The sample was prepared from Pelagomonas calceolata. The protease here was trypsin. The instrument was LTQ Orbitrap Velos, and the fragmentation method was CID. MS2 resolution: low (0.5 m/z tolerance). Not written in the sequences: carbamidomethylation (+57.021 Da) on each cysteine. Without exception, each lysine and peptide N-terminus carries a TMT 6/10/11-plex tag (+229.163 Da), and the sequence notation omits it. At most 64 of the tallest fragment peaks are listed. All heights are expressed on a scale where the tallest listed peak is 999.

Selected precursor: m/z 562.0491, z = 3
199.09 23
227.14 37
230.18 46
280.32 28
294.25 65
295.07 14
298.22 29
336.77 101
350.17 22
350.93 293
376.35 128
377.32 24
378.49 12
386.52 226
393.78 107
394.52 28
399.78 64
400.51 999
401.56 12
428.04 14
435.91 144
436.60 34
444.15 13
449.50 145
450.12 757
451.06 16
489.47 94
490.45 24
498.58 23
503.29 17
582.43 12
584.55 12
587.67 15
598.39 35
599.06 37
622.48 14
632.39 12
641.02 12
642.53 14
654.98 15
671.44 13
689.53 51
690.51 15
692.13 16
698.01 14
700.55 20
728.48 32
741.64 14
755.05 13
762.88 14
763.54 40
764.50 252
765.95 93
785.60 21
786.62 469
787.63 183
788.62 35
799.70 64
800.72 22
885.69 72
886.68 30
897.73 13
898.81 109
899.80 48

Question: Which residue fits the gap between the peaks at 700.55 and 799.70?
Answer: The interval measures 99.15 and matches valine (V), residue mass 99.07.

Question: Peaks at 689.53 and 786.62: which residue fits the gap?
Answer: A difference of 97.09 is observed; it matches proline (P), residue mass 97.05.

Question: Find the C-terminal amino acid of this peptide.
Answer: The residue is lysine (K).

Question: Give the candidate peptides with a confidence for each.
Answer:
1) KLVVPEALK	99%

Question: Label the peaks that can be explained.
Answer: b2++ (350.93), y1+ (376.35), y1+ isotope (377.32), y5++ (393.78), b3++ (400.51), b4++ (450.12), y2+ (489.47), y2+ isotope (490.45), b5++ (498.58), y4+ (689.53), y4+ isotope (690.51), b2+ (700.55), y5+ (786.62), y5+ isotope (787.63), b3+ (799.70), b3+ isotope (800.72), y6+ (885.69), y6+ isotope (886.68), b4+ (898.81), b4+ isotope (899.80)

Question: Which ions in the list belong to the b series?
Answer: b2, b3, b4 and b5.

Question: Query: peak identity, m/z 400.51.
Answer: m/z 400.51 is b3++: the first 3 residues (KLV), charge 2+.

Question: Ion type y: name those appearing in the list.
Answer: y1, y2, y4, y5 and y6.

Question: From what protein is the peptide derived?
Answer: 60S ribosomal protein L13a (PCAL00307_LOCUS20753, A0A7S4A6M8), residues 117 to 125.